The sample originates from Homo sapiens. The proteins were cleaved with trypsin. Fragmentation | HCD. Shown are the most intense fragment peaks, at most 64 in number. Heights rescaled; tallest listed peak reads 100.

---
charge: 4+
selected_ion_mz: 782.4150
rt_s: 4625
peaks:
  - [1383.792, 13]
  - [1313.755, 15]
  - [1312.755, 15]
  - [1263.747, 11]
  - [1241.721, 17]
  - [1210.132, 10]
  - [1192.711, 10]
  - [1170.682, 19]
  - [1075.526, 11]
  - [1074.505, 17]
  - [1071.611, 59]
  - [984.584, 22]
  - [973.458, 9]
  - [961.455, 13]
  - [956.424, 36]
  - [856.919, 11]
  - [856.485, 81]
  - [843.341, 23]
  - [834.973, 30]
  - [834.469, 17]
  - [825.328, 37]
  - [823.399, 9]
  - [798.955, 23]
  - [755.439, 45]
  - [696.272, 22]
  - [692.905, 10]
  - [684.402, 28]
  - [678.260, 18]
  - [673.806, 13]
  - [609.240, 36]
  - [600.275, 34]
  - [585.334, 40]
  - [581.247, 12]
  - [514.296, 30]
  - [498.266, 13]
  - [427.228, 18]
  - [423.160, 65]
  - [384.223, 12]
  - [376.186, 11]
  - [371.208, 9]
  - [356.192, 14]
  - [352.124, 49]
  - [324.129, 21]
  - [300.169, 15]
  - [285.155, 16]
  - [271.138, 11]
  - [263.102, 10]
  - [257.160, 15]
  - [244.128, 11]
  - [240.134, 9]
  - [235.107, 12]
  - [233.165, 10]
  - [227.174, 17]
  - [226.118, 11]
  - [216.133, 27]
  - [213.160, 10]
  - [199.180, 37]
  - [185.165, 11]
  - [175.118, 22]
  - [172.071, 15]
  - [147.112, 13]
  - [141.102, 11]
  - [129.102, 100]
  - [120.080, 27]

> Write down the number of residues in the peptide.
Residue count: 30.

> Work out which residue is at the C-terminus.
R (arginine).

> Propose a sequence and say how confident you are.
(ac)-GDHAWSFLKDFLAGGVAAAVSKTAVAPIER
Estimated confidence: high

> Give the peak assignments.
856.485 = y8, 423.160 = b4, 1071.611 = y10, 352.124 = b3, 755.439 = y7, 585.334 = y5, 825.328 = b7-H2O, 956.424 = b8, 609.240 = b5, 600.275 = b10++, 514.296 = y4, 834.973 = y18++ isotope, 684.402 = y6, 120.080 = imm(F), 216.133 = int. SK, 798.955 = y17++, 843.341 = b7, 696.272 = b6, 175.118 = y1, 984.584 = y9, 324.129 = a3, 1170.682 = y11, 678.260 = b6-H2O, 834.469 = y18++, 1241.721 = y12, 285.155 = int. AGGV, 1313.755 = y13 isotope, 1312.755 = y13, 1383.792 = y14, 673.806 = b11++, 235.107 = int. SF, 581.247 = a5, 376.186 = int. DFL, 244.128 = int. KD, 263.102 = int. DF

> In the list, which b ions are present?
b3, b4, b5, b6, b7, b8, b10 and b11.

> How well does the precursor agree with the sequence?
Using the theoretical m/z of 782.4147, one obtains an error of +0.3 ppm.

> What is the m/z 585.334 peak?
m/z 585.334 is due to y5, that is, the last 5 residues (APIER), charge 1+.

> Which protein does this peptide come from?
ADP/ATP translocase 1 (SLC25A4, P12235), residues 2 to 31.